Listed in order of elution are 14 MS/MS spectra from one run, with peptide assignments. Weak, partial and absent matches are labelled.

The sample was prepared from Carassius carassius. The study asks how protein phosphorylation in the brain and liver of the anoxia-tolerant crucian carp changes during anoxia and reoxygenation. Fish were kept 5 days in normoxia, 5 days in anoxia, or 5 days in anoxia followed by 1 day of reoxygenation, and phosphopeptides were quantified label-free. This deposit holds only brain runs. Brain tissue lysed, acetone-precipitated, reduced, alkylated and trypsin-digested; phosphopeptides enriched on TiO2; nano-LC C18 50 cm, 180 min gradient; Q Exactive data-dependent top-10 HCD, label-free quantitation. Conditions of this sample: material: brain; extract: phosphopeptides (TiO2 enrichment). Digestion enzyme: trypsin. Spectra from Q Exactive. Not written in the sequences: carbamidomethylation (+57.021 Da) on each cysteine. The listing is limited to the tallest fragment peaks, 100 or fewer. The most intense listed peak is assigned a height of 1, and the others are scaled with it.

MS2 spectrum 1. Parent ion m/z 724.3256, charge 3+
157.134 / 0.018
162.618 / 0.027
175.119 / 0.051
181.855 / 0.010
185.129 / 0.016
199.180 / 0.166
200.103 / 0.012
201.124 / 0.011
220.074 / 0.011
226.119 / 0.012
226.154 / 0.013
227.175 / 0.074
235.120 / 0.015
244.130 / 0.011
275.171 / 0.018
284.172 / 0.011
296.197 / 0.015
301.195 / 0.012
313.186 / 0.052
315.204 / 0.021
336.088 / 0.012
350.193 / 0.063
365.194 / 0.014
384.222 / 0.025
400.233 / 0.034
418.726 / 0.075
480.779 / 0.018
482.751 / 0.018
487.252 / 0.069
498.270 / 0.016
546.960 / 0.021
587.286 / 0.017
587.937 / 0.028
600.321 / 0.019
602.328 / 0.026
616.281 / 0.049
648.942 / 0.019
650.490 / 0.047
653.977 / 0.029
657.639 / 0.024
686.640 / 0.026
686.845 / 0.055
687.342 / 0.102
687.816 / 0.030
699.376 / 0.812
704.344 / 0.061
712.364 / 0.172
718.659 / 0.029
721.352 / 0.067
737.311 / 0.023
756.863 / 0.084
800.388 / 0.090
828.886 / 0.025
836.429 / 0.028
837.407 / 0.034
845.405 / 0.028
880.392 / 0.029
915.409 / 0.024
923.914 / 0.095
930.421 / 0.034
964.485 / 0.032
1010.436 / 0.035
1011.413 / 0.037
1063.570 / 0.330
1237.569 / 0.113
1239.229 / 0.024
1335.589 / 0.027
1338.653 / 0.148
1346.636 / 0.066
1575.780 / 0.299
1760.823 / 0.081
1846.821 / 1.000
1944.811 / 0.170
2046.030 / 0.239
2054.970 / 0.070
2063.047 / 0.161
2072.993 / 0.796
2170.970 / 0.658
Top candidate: LLSCSAS[+79.9663]HGDVGAHPTTPQR, 98%
Theoretical neutral mass: 2169.9627 Da; Precursor error: -3.5 ppm; Bond coverage: 9 of 19
Ion assignments: 175.119 = y1, 400.233 = y3, 602.328 = y5, 699.376 = y6, 350.193 = y6^2, 836.429 = y7, 418.726 = y7^2, 964.485 = y9, 482.751 = y9^2, 1063.570 = y10, 686.845 = y13^2, 1944.811 = y18, 648.942 = y18^3, 227.175 = b2, 721.352 = y14-H3PO4^2, 756.863 = y15-H3PO4^2, 800.388 = y16-H3PO4^2, 880.392 = y17-H3PO4^2, 1846.821 = y18-H3PO4, 923.914 = y18-H3PO4^2, 296.197 = b3-H2O, 1010.436 = b10-H3PO4, 1237.569 = b13-H3PO4, 687.816 = b14-H3PO4^2, 199.180 = a2, 718.659 = precursor-NH3^3, 2170.970 = precursor, 201.124 = LS internal, 226.119 = PQ internal, 235.120 = HP internal, 365.194 = VGAH internal

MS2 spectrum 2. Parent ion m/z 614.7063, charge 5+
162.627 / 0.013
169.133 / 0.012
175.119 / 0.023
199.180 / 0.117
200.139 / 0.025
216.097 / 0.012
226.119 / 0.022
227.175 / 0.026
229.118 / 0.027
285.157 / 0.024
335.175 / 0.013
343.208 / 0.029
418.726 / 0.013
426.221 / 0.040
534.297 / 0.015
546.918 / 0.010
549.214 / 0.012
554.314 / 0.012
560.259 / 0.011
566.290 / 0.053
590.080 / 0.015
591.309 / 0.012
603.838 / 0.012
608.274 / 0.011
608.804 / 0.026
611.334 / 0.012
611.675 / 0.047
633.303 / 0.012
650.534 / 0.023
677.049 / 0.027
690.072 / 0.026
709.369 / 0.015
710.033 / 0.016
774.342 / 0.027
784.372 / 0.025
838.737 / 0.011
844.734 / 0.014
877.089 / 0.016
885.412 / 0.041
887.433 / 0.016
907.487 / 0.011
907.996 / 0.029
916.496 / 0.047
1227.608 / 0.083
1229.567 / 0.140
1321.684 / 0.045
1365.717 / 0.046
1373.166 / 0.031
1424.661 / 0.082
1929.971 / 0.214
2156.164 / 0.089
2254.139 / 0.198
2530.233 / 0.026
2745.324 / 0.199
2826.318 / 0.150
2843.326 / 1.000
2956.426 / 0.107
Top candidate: LLSQVVRPQETARS[+79.9663]PAHSFTDDKHNR, 60% or LLS[+79.9663]QVVRPQETARSPAHSFTDDKHNR, 25% or LLSQVVRPQET[+79.9663]ARSPAHSFTDDKHNR, 5%
The fragments leave the site open.
Ion assignments (best match): 175.119 = y1, 426.221 = y3, 554.314 = y4, 335.175 = y5^2, 784.372 = y6, 885.412 = y7, 560.259 = y9^2, 1424.661 = y12, 2843.326 = y24, 2956.426 = y25, 227.175 = b2, 907.487 = b16^2, 2530.233 = y22-H3PO4, 2745.324 = y24-H3PO4, 2826.318 = y24-NH3, 1373.166 = y24-H3PO4^2, 199.180 = a2, 216.097 = SQ internal, 226.119 = PQ internal

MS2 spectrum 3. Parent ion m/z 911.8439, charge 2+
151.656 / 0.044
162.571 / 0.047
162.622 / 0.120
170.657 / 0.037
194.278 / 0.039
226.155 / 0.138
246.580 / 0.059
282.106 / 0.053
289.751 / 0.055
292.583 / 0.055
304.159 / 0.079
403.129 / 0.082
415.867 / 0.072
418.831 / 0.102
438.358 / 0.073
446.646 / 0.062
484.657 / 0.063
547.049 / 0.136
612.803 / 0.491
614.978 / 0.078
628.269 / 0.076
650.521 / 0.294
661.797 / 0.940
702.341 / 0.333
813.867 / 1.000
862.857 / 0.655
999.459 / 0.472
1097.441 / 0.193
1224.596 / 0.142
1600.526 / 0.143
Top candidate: S[+79.9663]MSDPKPMS[+79.9663]PTAEER, 70% or SMS[+79.9663]DPKPMS[+79.9663]PTAEER, 15%
The fragments leave the site open.
Ion assignments (best match): 304.159 = y2, 702.341 = y6, 1097.441 = y9, 661.797 = y11^2, 999.459 = y9-H3PO4, 1224.596 = y11-H3PO4, 612.803 = y11-H3PO4^2, 403.129 = b4-H3PO4, 628.269 = b6-H3PO4, 862.857 = precursor-H3PO4^2, 226.155 = PK internal

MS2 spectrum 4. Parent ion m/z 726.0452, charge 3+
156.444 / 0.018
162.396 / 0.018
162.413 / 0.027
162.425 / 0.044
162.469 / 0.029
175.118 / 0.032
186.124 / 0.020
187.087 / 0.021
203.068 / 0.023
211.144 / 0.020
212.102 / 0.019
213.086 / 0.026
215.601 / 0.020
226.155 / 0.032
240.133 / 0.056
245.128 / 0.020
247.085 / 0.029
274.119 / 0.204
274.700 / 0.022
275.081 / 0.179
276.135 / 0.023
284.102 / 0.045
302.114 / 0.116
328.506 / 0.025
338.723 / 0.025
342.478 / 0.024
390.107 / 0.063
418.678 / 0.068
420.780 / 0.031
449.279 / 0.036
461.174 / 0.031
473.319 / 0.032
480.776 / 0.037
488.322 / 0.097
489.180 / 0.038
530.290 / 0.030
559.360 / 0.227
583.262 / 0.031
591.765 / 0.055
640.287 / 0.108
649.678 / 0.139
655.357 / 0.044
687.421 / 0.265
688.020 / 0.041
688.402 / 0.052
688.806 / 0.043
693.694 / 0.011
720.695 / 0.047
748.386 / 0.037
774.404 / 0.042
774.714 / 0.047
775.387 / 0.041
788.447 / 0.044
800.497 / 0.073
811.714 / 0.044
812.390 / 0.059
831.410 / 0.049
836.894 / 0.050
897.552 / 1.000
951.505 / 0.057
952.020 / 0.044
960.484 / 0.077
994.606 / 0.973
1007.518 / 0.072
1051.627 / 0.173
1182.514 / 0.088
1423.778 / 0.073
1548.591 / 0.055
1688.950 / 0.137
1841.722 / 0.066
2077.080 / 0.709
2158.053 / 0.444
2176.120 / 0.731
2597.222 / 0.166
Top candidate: NCDVHKLEEGPPLQAVLTR, 99%
Theoretical neutral mass: 2175.1106 Da; Precursor error: +1.4 ppm; Bond coverage: 12 of 18
Ion assignments: 175.118 = y1, 488.322 = y4, 559.360 = y5, 687.421 = y6, 800.497 = y7, 897.552 = y8, 449.279 = y8^2, 994.606 = y9, 1051.627 = y10, 655.357 = y12^2, 275.081 = b2, 390.107 = b3, 489.180 = b4, 1182.514 = b10, 591.765 = b10^2, 640.287 = b11^2, 688.806 = b12^2, 186.124 = y3-H2O^2, 583.262 = b10-NH3^2, 247.085 = a2, 2176.120 = precursor, 211.144 = PL internal

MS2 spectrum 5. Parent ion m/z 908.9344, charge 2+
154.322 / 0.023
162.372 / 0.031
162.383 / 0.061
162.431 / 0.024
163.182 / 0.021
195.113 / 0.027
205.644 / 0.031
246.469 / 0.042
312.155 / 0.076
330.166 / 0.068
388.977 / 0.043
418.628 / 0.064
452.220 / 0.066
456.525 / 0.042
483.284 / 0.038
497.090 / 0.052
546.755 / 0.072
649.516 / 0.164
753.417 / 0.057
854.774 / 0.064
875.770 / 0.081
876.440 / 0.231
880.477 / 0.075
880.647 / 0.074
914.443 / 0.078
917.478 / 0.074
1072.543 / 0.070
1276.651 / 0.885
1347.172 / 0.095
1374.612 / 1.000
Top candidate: ISELPPVS[+79.9663]PEHVGGYR, 90%
Theoretical neutral mass: 1815.8557 Da; Precursor error: -0.8 ppm; Bond coverage: 4 of 15
Ion assignments: 452.220 = y4, 914.443 = y8, 1374.612 = y12, 330.166 = b3, 1276.651 = y12-H3PO4, 312.155 = b3-H2O, 195.113 = PP internal

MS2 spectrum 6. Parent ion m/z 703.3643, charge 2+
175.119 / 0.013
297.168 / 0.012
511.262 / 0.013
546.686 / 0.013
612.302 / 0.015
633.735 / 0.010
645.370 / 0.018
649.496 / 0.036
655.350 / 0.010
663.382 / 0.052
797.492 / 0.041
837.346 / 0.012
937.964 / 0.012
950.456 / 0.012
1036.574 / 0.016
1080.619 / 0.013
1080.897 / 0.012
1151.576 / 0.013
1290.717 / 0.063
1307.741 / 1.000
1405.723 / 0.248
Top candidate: RAS[+79.9663]VDVELLAPR, 90%
Theoretical neutral mass: 1404.7126 Da; Precursor error: +1.0 ppm; Bond coverage: 3 of 11
Ion assignments: 175.119 = y1, 797.492 = y7, 837.346 = b7, 1080.619 = y10-H3PO4, 297.168 = b3-H3PO4, 511.262 = b5-H3PO4, 1036.574 = b10-H3PO4, 1405.723 = precursor

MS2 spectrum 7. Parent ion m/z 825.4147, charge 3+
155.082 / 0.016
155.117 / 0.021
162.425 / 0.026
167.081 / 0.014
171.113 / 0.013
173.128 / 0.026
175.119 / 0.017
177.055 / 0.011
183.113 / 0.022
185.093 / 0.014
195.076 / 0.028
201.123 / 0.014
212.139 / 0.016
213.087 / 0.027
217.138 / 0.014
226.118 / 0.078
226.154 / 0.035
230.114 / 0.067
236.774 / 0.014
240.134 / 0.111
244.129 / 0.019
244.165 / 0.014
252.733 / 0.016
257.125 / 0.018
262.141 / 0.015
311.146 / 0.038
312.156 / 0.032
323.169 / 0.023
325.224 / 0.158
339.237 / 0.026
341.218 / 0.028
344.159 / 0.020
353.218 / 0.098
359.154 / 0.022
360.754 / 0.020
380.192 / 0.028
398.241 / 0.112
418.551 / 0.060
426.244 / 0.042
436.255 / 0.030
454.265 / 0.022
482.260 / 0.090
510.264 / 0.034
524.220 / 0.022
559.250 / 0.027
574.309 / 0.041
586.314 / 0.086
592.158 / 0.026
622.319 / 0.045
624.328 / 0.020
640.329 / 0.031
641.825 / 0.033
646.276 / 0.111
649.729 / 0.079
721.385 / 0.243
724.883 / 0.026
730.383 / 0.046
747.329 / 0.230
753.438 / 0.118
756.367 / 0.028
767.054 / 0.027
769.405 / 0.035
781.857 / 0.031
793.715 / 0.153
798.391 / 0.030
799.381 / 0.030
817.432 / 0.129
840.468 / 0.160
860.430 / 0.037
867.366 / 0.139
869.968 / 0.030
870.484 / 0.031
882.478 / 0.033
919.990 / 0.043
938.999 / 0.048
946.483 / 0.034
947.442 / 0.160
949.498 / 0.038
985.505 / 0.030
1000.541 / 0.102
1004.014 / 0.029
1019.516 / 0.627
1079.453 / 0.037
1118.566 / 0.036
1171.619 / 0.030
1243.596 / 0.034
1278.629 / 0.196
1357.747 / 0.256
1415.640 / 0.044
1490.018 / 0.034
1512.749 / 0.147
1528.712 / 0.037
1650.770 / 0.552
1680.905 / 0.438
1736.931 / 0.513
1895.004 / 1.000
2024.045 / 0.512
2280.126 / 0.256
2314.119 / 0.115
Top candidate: SLS[+79.9663]LEGAGPPQPLKPSNPPEGPPK, 65% or S[+79.9663]LSLEGAGPPQPLKPSNPPEGPPK, 25%
The fragments leave the site open.
Ion assignments (best match): 244.165 = y2, 341.218 = y3, 171.113 = y3^2, 398.241 = y4, 624.328 = y6, 721.385 = y7, 1019.516 = y10, 510.264 = y10^2, 574.309 = y11^2, 1357.747 = y13, 840.468 = y16^2, 1736.931 = y17, 201.123 = b2, 226.154 = y2-H2O, 183.113 = b2-H2O, 640.329 = b7-H3PO4, 173.128 = a2, 226.118 = AGP internal, 323.169 = PPQ internal, 339.237 = PLK internal, 380.192 = GPPQ internal, 436.255 = PQPL internal

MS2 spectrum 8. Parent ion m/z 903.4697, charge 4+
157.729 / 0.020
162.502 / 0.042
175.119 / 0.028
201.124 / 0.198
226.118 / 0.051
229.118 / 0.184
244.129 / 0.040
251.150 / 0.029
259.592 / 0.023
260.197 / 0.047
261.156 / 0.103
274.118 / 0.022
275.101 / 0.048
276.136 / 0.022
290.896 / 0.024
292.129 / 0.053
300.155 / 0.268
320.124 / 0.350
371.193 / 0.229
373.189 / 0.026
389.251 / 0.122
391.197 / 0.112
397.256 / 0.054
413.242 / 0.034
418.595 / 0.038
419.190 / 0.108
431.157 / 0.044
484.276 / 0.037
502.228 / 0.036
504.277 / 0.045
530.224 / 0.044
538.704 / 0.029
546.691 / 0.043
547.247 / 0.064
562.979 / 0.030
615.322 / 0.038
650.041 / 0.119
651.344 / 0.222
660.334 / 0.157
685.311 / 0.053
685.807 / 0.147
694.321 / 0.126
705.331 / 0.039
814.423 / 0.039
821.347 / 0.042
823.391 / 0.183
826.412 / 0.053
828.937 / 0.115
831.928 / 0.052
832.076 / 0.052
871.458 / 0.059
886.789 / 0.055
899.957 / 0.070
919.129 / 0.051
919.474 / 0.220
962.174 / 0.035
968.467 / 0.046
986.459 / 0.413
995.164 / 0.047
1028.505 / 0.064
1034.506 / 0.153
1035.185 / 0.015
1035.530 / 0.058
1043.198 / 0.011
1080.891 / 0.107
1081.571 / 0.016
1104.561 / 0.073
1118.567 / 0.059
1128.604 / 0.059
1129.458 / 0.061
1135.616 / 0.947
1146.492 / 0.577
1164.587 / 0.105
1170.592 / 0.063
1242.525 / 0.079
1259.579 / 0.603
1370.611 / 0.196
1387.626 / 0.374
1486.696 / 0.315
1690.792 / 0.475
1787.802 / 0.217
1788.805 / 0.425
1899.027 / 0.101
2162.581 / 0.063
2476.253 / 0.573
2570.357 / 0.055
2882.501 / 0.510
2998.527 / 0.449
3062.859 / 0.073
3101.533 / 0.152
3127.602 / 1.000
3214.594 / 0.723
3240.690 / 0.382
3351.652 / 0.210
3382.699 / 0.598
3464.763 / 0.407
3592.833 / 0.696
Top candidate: DLAALEDKVNTLGGEADRLQQTHPQNASQIHLK, 90%
Theoretical neutral mass: 3609.8499 Da; Precursor error: -0.1 ppm; Bond coverage: 14 of 32
Ion assignments: 260.197 = y2, 397.256 = y3, 1135.616 = y10, 1899.027 = y16, 1164.587 = y21^2, 814.423 = y22^3, 919.129 = y25^3, 2998.527 = y27, 3127.602 = y28, 1043.198 = y28^3, 3240.690 = y29, 1080.891 = y29^3, 1104.561 = y30^3, 3382.699 = y31, 229.118 = b2, 300.155 = b3, 371.193 = b4, 484.276 = b5, 1170.592 = b11, 2476.253 = b23, 3101.533 = b29, 1034.506 = b29^3, 3214.594 = b30, 3351.652 = b31, 3464.763 = b32, 201.124 = a2, 226.118 = PQ internal, 244.129 = DK internal, 251.150 = IH internal

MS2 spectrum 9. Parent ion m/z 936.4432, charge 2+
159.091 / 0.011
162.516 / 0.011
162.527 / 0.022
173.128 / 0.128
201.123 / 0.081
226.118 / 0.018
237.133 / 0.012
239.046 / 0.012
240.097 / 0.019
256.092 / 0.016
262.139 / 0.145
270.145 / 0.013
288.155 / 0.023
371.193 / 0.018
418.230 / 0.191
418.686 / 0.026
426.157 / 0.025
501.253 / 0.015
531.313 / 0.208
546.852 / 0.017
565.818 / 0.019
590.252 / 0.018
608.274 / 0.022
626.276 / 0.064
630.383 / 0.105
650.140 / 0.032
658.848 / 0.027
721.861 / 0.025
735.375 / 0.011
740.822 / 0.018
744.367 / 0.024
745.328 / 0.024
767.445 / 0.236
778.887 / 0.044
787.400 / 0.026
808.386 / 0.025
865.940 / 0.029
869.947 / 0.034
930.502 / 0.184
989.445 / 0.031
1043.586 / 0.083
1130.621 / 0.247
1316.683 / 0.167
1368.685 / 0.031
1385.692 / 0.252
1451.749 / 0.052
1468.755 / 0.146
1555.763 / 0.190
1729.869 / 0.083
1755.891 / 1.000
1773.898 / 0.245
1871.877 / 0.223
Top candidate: SLSTS[+79.9663]GESLYHVLGVDK, 70% or SLST[+79.9663]SGESLYHVLGVDK, 20% or SLS[+79.9663]TSGESLYHVLGVDK, 10%
The fragments leave the site open.
Ion assignments (best match): 262.139 = y2, 418.230 = y4, 531.313 = y5, 630.383 = y6, 767.445 = y7, 930.502 = y8, 1043.586 = y9, 1130.621 = y10, 565.818 = y10^2, 1316.683 = y12, 658.848 = y12^2, 201.123 = b2, 288.155 = b3, 787.400 = y15-H3PO4^2, 270.145 = b3-H2O, 371.193 = b4-H2O, 173.128 = a2, 1871.877 = precursor, 237.133 = HV internal

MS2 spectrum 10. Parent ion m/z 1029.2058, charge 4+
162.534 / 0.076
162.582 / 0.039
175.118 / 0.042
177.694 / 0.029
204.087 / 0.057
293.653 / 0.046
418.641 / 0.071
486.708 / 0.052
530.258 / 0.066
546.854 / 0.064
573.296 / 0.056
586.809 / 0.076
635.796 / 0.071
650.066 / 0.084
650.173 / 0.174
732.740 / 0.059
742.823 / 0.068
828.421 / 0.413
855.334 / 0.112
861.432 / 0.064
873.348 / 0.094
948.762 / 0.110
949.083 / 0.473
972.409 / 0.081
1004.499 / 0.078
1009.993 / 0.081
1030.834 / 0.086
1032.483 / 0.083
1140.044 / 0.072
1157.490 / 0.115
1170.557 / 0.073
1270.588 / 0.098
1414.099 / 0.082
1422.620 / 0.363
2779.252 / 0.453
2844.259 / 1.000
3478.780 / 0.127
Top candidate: MYQFSVSEGAAVGT[+79.9663]PIGRVIATDADM[+15.9949]GENTDMS[+79.9663]YLIK, 15% or MYQFSVSEGAAVGT[+79.9663]PIGRVIATDADM[+15.9949]GENTDMSY[+79.9663]LIK, 5% or MYQFSVSEGAAVGT[+79.9663]PIGRVIATDADM[+15.9949]GENT[+79.9663]DMSYLIK, 5% or MYQFSVSEGAAVGTPIGRVIATDADM[+15.9949]GENTDMS[+79.9663]Y[+79.9663]LIK, 5%
The fragments leave the site open.
Ion assignments (best match): 2844.259 = y25, 1422.620 = y25^2, 948.762 = y25^3, 972.409 = b8, 1270.588 = b12, 1414.099 = y25-NH3^2

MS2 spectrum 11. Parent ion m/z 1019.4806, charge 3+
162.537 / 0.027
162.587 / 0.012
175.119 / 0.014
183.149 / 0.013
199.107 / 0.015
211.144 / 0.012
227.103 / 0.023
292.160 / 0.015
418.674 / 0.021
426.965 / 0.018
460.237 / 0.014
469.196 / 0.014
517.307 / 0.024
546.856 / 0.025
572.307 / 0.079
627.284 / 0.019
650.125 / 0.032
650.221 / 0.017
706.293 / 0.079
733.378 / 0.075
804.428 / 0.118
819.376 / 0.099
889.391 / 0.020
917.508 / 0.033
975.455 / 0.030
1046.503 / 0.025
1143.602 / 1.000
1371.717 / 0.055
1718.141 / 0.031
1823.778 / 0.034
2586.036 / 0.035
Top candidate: ARS[+79.9663]PDVISSASTAM[+15.9949]SQDIPEIASETLQR, 90%
Theoretical neutral mass: 3055.4169 Da; Precursor error: +1.0 ppm; Bond coverage: 9 of 27
Ion assignments: 175.119 = y1, 517.307 = y4, 733.378 = y6, 804.428 = y7, 917.508 = y8, 1143.602 = y10, 572.307 = y10^2, 1371.717 = y12, 706.293 = b6, 819.376 = b7, 889.391 = b8-NH3, 183.149 = IP-CO internal, 199.107 = PE-CO internal, 211.144 = IP internal, 227.103 = PE internal

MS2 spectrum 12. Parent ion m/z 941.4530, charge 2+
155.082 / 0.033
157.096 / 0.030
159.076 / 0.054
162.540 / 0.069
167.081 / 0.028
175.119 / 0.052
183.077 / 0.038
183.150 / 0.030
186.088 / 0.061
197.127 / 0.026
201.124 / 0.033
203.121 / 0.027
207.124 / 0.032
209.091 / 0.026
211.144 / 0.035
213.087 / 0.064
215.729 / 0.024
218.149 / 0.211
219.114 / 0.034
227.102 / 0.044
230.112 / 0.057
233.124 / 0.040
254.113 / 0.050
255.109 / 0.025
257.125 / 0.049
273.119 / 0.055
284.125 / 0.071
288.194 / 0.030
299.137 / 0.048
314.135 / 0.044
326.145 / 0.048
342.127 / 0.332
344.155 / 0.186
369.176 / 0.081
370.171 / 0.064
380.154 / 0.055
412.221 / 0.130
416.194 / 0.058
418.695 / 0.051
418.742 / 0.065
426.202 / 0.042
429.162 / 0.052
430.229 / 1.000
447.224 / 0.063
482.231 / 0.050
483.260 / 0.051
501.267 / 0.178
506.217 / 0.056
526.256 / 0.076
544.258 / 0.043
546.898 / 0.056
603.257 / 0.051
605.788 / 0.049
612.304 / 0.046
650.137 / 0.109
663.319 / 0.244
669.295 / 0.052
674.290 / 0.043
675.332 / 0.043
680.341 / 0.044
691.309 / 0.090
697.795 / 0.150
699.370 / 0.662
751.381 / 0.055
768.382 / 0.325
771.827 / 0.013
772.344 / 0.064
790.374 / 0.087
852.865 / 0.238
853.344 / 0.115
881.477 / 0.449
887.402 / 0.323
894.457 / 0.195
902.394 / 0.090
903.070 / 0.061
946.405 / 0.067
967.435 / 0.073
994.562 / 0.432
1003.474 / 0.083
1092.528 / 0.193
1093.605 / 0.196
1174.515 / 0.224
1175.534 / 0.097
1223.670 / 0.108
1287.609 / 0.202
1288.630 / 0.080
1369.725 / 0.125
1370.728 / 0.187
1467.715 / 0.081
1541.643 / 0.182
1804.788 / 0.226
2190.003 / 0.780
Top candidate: ASGQAFEVILS[+79.9663]PTAPDAK, 99%
Theoretical neutral mass: 1880.8921 Da; Precursor error: -0.4 ppm; Bond coverage: 9 of 17
Ion assignments: 218.149 = y2, 430.229 = y4, 501.267 = y5, 699.370 = y7, 1092.528 = y10, 1467.715 = y13, 159.076 = b2, 344.155 = b4, 691.309 = b7, 790.374 = b8, 201.124 = y2-NH3, 412.221 = y4-H2O, 483.260 = y5-H2O, 768.382 = y8-H3PO4, 881.477 = y9-H3PO4, 994.562 = y10-H3PO4, 1369.725 = y13-H3PO4, 326.145 = b4-H2O, 544.258 = b6-H2O, 674.290 = b7-NH3, 186.088 = GQ internal, 213.087 = PD internal, 219.114 = AF internal, 255.109 = SGQ-H2O internal, 257.125 = GQA internal, 273.119 = SGQ internal, 284.125 = APD internal, 447.224 = AFEV internal, 1370.728 = y13-H3PO4 iso1

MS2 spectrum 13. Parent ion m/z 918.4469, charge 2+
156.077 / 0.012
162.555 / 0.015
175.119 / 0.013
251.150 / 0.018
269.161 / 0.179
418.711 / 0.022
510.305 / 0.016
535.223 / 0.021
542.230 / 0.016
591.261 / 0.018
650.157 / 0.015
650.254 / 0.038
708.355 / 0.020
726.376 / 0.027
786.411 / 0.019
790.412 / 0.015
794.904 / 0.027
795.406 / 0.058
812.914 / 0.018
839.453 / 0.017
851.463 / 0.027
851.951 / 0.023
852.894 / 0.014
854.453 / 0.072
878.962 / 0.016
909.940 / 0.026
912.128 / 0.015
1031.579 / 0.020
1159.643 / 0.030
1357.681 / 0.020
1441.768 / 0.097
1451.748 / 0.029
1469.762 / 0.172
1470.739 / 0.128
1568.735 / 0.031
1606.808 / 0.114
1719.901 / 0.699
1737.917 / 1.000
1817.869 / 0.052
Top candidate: S[+79.9663]ALSSSLRDLSEAGLHL, 25% or SALS[+79.9663]SSLRDLSEAGLHL, 25% or SALSSS[+79.9663]LRDLSEAGLHL, 20% or SALSS[+79.9663]SLRDLSEAGLHL, 20%
The fragments leave the site open.
Ion assignments (best match): 269.161 = y2, 510.305 = y5, 726.376 = y7, 839.453 = y8, 852.894 = b16^2, 251.150 = y2-H2O, 708.355 = y7-H2O, 790.412 = y15-H2O^2, 1469.762 = b15-H3PO4, 1606.808 = b16-H3PO4, 909.940 = precursor-NH3^2

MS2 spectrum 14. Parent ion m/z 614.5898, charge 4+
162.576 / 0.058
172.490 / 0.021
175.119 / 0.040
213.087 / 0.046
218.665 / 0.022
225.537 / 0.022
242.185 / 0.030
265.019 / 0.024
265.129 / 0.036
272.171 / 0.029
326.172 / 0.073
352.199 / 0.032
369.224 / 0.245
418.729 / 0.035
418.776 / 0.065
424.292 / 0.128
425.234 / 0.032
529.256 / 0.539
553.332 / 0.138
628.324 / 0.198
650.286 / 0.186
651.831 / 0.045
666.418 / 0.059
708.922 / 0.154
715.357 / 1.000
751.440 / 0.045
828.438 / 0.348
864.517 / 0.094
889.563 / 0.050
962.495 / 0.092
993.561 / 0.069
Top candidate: KLS[+79.9663]LPTELKPDLVLLSVCPPR, 90% or KLSLPT[+79.9663]ELKPDLVLLSVCPPR, 10%
The fragments leave the site open.
Theoretical neutral mass: 2454.3321 Da; Precursor error: -0.8 ppm; Bond coverage: 10 of 20
Ion assignments (best match): 175.119 = y1, 272.171 = y2, 369.224 = y3, 529.256 = y4, 265.129 = y4^2, 628.324 = y5, 715.357 = y6, 828.438 = y7, 242.185 = b2, 962.495 = b8, 651.831 = b11^2, 352.199 = y3-NH3, 424.292 = b4-H3PO4, 751.440 = b7-H3PO4, 864.517 = b8-H3PO4, 708.922 = b13-H3PO4^2, 213.087 = PD internal, 326.172 = PDL internal